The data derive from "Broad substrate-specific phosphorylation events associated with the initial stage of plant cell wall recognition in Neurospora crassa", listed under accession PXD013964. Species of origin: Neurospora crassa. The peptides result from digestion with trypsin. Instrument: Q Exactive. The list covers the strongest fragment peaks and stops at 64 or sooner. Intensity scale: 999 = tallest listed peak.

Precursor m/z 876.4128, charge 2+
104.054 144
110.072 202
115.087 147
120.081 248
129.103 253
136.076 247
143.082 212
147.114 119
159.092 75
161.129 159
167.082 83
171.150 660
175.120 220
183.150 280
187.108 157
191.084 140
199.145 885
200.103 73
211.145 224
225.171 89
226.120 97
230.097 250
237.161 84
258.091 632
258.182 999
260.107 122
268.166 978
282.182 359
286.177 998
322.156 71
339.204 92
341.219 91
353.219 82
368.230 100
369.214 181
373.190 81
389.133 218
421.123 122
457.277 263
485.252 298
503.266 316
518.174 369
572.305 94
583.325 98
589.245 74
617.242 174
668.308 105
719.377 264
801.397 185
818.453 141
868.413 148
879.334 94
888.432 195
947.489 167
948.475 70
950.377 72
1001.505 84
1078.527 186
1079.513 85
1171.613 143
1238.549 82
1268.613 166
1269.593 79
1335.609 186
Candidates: unidentified
Neutral mass: 1750.811 Da